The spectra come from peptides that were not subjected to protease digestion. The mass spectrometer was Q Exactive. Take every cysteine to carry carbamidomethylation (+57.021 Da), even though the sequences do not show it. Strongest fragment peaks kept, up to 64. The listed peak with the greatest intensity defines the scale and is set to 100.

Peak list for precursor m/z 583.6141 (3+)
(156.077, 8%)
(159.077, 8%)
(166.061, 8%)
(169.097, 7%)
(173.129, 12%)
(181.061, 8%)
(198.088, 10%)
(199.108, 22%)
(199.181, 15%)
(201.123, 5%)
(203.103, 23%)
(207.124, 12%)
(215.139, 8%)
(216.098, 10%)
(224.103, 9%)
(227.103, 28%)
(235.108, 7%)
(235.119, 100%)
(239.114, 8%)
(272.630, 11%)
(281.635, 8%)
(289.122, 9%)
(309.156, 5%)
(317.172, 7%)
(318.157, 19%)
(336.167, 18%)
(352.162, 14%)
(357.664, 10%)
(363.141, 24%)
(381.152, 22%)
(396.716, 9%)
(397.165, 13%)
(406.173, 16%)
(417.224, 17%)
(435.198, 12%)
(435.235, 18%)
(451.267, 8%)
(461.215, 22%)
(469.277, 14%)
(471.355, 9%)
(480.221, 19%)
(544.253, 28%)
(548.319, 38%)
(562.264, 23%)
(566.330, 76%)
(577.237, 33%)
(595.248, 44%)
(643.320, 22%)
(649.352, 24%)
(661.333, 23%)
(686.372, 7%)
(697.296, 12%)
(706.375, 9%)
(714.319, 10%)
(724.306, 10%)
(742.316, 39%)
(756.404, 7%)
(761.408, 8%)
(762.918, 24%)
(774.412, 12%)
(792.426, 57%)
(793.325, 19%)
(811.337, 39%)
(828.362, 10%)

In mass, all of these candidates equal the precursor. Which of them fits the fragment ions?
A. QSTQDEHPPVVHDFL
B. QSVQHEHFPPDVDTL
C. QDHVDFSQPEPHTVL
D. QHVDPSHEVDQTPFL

C; QDHVDFSQPEPHTVL. Matched b and y fragment ions: 1 for A, 2 for B, 8 for C and 1 for D.

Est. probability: 0.99
Fragment annotation:
- int(TV-CO), 173.13
- int(PE-CO), 199.11
- int(TV), 201.12
- int(PH-CO), 207.12
- a2, 216.10
- int(PE), 227.10
- int(FS), 235.11
- int(PH), 235.12
- int(HT), 239.11
- b5-H2O 2+, 289.12
- int(PHT-H2O), 318.16
- int(PHT), 336.17
- int(DHV), 352.16
- b3-H2O, 363.14
- b3, 381.15
- y7 2+, 396.72
- b7-H2O 2+, 406.17
- int(PHTV), 435.24
- y4-H2O, 451.27
- int(PEPH), 461.22
- y4, 469.28
- b4, 480.22
- y5-H2O, 548.32
- int(PEPHT), 562.26
- y5, 566.33
- b5-H2O, 577.24
- b5, 595.25
- int(PEPHTV), 661.33
- a6, 714.32
- b6-H2O, 724.31
- b6, 742.32
- y7-H2O, 774.41
- y7, 792.43
- b7-H2O, 811.34